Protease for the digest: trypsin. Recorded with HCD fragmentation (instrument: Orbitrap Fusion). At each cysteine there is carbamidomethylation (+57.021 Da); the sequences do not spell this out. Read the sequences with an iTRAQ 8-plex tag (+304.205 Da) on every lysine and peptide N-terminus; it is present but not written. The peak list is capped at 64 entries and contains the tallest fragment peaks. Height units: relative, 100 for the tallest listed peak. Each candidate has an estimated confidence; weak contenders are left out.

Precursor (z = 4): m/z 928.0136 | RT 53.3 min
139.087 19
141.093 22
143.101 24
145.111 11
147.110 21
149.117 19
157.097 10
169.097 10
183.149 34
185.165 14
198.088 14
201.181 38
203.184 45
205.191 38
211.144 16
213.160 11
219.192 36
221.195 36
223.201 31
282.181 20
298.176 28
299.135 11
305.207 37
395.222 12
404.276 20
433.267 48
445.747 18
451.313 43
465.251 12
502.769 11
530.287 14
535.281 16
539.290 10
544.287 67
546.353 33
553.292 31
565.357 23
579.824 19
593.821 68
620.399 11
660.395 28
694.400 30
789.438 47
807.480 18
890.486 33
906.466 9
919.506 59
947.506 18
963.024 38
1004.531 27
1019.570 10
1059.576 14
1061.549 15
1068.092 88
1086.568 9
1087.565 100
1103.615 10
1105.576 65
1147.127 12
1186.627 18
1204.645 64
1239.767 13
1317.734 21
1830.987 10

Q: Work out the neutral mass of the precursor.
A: Mass (neutral) 3708.025 Da, computed as (m/z − 1.00728) × 4.

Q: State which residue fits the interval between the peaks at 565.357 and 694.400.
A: The spacing of 129.043 matches glutamate (E), whose residue mass is 129.043.

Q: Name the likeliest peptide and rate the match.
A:
#1 QLNETGGTVLVSAPISPEEQDKIENK (0.99)

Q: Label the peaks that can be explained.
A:
| m/z | ion |
|---|---|
| 1087.565 | b(8)-H2O |
| 1068.092 | y(13)^2 |
| 1105.576 | b(8) |
| 1204.645 | b(9) |
| 919.506 | y(10)^2 |
| 433.267 | b(1) |
| 789.438 | b(4) |
| 451.313 | y(1) |
| 963.024 | y(11)^2 |
| 183.149 | int(PI-CO) |
| 546.353 | b(2) |
| 890.486 | b(5) |
| 694.400 | y(3) |
| 298.176 | int(PIS) |
| 660.395 | b(3) |
| 1004.531 | b(7) |
| 565.357 | y(2) |
| 1317.734 | b(10) |
| 282.181 | int(API) |
| 807.480 | y(4) |
| 1186.627 | b(9)-H2O |
| 947.506 | b(6) |
| 211.144 | int(PI) |
| 185.165 | int(VL-CO) |
| 1059.576 | y(13)-NH3^2 |
| 1239.767 | y(5) |
| 1147.127 | y(15)^2 |
| 620.399 | y(5)^2 |
| 213.160 | int(VL) |
| 1103.615 | y(14)^2 |
| 169.097 | int(AP) |
| 1019.570 | y(12)^2 |